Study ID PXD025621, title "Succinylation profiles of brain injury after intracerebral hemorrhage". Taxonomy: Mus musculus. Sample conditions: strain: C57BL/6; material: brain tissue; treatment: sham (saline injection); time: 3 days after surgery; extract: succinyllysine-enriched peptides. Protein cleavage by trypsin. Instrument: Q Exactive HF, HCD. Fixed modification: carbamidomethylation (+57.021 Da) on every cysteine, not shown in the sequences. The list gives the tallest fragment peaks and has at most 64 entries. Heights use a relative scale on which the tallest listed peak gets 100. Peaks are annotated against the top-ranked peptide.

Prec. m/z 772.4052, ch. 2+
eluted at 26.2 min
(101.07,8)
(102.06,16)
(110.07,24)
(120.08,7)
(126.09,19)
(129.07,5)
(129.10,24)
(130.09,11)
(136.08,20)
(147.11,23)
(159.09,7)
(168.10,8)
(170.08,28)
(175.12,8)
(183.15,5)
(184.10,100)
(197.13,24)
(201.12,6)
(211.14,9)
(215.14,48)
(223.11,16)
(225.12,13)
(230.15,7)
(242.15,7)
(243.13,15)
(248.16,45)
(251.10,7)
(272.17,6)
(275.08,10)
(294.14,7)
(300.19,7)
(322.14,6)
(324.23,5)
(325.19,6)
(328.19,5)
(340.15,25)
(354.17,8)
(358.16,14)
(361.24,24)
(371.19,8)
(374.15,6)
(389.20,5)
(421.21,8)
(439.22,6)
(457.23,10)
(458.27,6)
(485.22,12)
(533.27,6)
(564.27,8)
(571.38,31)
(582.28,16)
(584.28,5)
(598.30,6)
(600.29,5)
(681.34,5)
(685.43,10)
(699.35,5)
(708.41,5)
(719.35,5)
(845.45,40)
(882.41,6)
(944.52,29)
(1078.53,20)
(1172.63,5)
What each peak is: 147.11 = y1 +K; 248.16 = y2 +T; 361.24 = y3 +I; 571.38 = y5 +PI; 685.43 = y6 +N; 845.45 = y7 +C; 944.52 = y8 +V; 1172.63 = y9 +K(+100.02); 243.13 = b2 +EL; 600.29 = b4 +EK(+100.02); 699.35 = b5 +V; 129.10 = y1-H2O; 130.09 = y1-NH3; 230.15 = y2-H2O; 225.12 = b2-H2O; 354.17 = b3-H2O; 582.28 = b4-H2O; 681.34 = b5-H2O; 102.06 = a1; 215.14 = a2; 324.23 = internal PII; 325.19 = internal NPI; 374.15 = internal VCN; 439.22 = internal EK(+100.02)V-H2O; 457.23 = internal EK(+100.02)V; 485.22 = internal CNPI
ID: ELEK(+100.02)VCNPIITK
Posterior probability: 0.99
PTMs: succinylation on K4; Formula: C67H114N16O23S; Explained intensity: 47%; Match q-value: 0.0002; Protein: Heat shock cognate 71 kDa protein (Hspa8, P63017); Residues: 598-609; Organism: Mus musculus; Residues whose order the peaks leave open: E1-L2, P8-I9